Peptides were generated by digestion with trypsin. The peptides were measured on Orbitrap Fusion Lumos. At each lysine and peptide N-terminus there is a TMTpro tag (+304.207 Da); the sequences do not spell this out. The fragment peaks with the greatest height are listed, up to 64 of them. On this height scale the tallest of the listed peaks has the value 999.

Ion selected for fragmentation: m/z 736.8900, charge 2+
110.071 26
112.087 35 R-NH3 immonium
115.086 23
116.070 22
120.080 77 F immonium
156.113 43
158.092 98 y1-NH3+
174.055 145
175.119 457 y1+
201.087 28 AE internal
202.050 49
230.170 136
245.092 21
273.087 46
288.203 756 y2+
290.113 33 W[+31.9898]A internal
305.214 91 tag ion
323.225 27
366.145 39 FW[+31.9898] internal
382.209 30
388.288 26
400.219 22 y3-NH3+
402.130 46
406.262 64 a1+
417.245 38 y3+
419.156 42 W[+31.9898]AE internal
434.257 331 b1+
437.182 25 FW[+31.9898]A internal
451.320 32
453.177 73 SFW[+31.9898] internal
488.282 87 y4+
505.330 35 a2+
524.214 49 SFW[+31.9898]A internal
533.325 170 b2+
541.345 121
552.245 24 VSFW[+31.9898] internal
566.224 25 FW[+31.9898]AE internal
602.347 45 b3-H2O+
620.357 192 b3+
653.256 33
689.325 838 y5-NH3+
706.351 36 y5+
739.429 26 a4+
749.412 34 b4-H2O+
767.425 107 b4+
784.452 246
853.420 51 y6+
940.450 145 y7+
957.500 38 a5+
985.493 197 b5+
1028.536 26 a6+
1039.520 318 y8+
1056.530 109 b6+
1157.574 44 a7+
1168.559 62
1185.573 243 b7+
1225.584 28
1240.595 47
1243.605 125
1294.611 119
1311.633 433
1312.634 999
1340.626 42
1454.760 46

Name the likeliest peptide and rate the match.
EVSFW[+31.9898]AELR
P(correct): 0.90